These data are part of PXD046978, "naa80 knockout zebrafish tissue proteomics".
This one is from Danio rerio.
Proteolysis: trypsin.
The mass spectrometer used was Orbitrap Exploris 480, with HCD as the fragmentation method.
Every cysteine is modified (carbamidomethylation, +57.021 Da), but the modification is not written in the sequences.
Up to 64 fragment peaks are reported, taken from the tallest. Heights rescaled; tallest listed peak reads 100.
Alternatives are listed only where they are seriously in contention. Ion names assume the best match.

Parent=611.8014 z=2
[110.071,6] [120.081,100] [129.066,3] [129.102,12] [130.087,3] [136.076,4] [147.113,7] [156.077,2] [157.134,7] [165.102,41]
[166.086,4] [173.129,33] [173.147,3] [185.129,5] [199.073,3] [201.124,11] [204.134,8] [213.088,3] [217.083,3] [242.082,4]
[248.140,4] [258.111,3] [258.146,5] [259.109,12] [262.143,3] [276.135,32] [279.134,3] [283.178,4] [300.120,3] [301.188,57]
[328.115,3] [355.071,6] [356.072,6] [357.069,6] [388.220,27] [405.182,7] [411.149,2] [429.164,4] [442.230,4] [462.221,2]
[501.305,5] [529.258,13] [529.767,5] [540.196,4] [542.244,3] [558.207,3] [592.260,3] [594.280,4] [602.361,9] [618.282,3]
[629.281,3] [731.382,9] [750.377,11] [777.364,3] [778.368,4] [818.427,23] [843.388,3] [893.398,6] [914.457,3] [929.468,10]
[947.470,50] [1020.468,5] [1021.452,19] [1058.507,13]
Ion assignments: [(120.081, "Imm-F"), (129.102, "y1-H2O"), (130.087, "y1-NH3"), (147.113, "y1"), (173.129, "internal LS-CO"), (199.073, "internal ES-H2O"), (201.124, "internal LS"), (204.134, "y2"), (217.083, "internal ES"), (248.140, "a2"), (258.111, "internal QE"), (259.109, "b2-NH3"), (276.135, "b2"), (283.178, "y3-H2O"), (301.188, "y3"), (388.220, "y4"), (405.182, "b3"), (501.305, "y5"), (529.258, "y10-H2O++"), (818.427, "y8"), (929.468, "y9-H2O"), (947.470, "y9"), (1058.507, "y10-NH3")]
Rank 1: FQESETLSPGK, 0.99
PTMs: none
Intensity explained: 66%
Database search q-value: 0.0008
Protein: Omega-amidase NIT2 (nit2, Q4VBV9)
Position in protein: 126-136
Organism: Danio rerio
Order not fixed by the main ion series: F1-Q2, S4-T6